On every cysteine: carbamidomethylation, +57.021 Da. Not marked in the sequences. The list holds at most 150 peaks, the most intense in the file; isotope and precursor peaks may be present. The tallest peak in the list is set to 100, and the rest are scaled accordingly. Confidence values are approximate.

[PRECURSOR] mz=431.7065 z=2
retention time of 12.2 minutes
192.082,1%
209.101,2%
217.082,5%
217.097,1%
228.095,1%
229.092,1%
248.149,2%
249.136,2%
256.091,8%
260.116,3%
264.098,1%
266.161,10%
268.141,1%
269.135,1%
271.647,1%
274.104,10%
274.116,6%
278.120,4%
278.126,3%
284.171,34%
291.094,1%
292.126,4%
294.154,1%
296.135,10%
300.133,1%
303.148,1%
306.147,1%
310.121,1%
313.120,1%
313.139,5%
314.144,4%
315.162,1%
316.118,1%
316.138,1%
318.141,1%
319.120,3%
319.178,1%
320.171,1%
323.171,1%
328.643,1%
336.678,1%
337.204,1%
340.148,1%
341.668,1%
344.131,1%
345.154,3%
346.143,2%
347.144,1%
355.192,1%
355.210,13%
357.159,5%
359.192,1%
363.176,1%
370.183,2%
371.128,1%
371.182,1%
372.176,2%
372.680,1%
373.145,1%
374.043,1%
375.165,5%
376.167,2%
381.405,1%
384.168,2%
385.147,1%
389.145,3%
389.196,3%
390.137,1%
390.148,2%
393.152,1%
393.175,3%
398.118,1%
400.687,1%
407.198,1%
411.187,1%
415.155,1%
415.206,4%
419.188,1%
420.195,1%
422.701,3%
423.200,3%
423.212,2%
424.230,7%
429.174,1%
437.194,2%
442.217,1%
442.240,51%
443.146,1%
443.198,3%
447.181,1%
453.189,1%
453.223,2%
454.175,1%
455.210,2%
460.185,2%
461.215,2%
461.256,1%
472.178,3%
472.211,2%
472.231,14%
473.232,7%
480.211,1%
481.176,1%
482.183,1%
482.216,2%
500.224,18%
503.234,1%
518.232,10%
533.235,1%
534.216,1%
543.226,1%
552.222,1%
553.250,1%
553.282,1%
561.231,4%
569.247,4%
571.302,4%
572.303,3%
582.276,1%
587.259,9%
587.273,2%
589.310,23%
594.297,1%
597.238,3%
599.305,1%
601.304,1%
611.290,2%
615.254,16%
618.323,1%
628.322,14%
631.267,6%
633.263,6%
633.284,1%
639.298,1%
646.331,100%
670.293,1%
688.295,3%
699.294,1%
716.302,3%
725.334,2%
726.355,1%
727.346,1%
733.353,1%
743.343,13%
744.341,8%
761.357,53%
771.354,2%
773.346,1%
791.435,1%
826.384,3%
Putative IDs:
#1 TDGFSAHK, probability 0.99
Modified residues: none; Calculated monoisotopic mass: 861.3981 Da; Share of listed intensity explained: 58%; From protein: Vitamin B12 receptor (CCNA_01826, A0A0H3C7I0); Measured neutral mass: 861.398 Da; Termini: one end was not made by the enzyme; Residues whose order the peaks leave open: none
Ions assigned: y6 at 646.33 | y7 at 761.36 | y4 at 442.24 | y2 at 284.17 | y5 at 589.31 | y6-H2O at 628.32 | y3 at 355.21 | y7-H2O at 743.34 | y2-H2O at 266.16 | internal SAH at 296.14 | b3 at 274.10 | y7-H2O iso1 at 744.34 | b3-H2O at 256.09 | y4-H2O at 424.23 | b2 at 217.08 | b6-H2O at 561.23 | y5-H2O at 571.30 | internal SAH-H2O at 278.13 | b7 at 716.30 | y5-H2O iso1 at 572.30 | prec-H2O^2+ at 422.70 | internal AH at 209.10 | y7-H2O^2+ at 372.18 | y7-H2O^2+ iso1 at 372.68 | internal FSA at 306.15

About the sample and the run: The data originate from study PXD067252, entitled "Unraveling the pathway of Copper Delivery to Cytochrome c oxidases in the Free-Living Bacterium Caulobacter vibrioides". Species: Caulobacter vibrioides NA1000. The sample: strain: NA1000; material: whole cells. Digested with trypsin. Spectrometer: timsTOF Pro.